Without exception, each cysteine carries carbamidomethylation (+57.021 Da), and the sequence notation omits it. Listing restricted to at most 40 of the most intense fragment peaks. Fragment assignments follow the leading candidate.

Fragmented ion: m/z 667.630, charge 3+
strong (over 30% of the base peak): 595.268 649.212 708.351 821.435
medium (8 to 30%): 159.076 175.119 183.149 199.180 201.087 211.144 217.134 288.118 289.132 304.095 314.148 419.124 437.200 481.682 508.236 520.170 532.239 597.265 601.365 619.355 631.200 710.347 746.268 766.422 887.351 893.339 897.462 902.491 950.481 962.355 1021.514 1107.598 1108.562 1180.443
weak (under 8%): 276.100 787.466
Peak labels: 175.119 -> y_1, 437.200 -> y_3, 508.236 -> y_4, 595.268 -> y_5, 708.351 -> y_6, 821.435 -> y_7, 950.481 -> y_8, 1021.514 -> y_9, 304.095 -> b_2, 419.124 -> b_3, 520.170 -> b_4, 649.212 -> b_5, 746.268 -> b_6, 893.339 -> b_7, 1180.443 -> b_10, 289.132 -> y_2-NH3, 631.200 -> b_5-H2O, 962.355 -> b_8-H2O, 276.100 -> a_2, 159.076 -> int(SA), 201.087 -> int(AE), 288.118 -> int(SAE), 532.239 -> int(PFSAE)
Top candidate: [+43.0058]-MEDTEPFSAELLSAMMR
Assignment confidence: strong
Other candidates: none close
Mods: carbamylation on the N-terminus | Chemical formula: C83H133N21O30S3 | Bond coverage: 14 of 16 | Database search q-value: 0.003 | Organism: Mus musculus | Measured neutral mass: 1999.868 Da | Stretches of unproven order: M1-E2

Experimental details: The sample material stems from Mus musculus. Protease for the digest: trypsin. Acquisition details: instrument Q Exactive Plus, fragmentation HCD.